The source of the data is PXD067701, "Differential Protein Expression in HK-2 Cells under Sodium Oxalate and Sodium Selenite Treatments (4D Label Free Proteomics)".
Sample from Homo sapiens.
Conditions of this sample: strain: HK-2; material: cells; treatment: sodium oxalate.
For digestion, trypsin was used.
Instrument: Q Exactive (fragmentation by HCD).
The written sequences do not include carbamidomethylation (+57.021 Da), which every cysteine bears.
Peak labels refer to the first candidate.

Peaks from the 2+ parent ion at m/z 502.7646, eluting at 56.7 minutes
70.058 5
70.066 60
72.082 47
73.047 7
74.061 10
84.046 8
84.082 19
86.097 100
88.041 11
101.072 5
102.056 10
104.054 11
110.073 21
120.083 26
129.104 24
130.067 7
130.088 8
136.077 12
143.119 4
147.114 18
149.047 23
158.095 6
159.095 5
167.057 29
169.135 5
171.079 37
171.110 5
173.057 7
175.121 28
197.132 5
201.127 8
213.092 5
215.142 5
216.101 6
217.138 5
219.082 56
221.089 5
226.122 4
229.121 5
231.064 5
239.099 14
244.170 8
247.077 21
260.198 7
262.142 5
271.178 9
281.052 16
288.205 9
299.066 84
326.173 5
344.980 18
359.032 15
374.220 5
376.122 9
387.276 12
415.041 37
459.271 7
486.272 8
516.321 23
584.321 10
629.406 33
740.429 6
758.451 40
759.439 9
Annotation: 72.082 [imm V], 84.046 [imm E-18], 86.097 [imm L/I], 88.041 [a1], 102.056 [imm E], 104.054 [imm M], 158.095 [y1-17], 175.121 [y1], 219.082 [a2], 247.077 [b2], 271.178 [y2-17], 288.205 [y2], 376.122 [b3], 387.276 [y3], 516.321 [y4], 629.406 [y5], 758.451 [y6]
Likeliest peptide: DMELEVLR 0.99
Elemental formula: C42H73N11O15S
Calculated mass: 1003.5008 Da
Error: +13.7 ppm
Explained intensity: 40%
Bond coverage: 6 of 7
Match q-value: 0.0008
From protein: Xaa-Pro dipeptidase (PEPD, P12955)
Location: 189-196
Protein's organism: Homo sapiens
Precursor neutral mass: 1003.515 Da
Stretches of unproven order: D1-M2